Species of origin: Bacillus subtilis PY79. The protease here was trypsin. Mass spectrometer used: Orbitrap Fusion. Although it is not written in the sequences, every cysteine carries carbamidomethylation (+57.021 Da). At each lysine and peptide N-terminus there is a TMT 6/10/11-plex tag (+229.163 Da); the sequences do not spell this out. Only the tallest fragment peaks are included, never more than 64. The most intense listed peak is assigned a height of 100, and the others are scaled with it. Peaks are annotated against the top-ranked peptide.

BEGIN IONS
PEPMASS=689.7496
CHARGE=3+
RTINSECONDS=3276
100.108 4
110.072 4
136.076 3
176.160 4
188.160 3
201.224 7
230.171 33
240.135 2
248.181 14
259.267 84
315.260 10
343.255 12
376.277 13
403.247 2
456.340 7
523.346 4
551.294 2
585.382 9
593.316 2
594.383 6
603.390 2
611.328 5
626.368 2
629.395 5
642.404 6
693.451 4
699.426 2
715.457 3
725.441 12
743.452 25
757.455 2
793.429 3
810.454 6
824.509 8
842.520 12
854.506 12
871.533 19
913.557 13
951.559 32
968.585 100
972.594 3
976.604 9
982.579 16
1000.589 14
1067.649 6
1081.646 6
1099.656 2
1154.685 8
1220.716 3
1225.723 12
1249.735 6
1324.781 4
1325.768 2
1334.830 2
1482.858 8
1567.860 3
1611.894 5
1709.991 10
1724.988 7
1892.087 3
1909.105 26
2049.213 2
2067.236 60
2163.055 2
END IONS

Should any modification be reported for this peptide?
No, nothing to report.

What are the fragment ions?
376.277 → y1
871.533 → y6
968.585 → y7
1067.649 → y8
1154.685 → y9
1225.723 → y10
1324.781 → y11
1482.858 → y13
1611.894 → y14
1724.988 → y15
343.255 → b1
456.340 → b2
585.382 → b3
642.404 → b4
743.452 → b5
842.520 → b6
913.557 → b7
1000.589 → b8
1099.656 → b9
629.395 → y4-NH3
757.455 → y5-NH3
854.506 → y6-NH3
951.559 → y7-NH3
725.441 → b5-H2O
824.509 → b6-H2O
982.579 → b8-H2O
1081.646 → b9-H2O
315.260 → a1
715.457 → a5
972.594 → a8
2067.236 → p
593.316 → internal PPQGGR
230.171 → cleaved tag

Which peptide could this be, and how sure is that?
ILEGTVASVPPQGGRK
Conf.: secure, 99%
Also possible: -

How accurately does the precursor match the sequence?
The calculated m/z comes out at 689.7491, for an error of +0.8 ppm.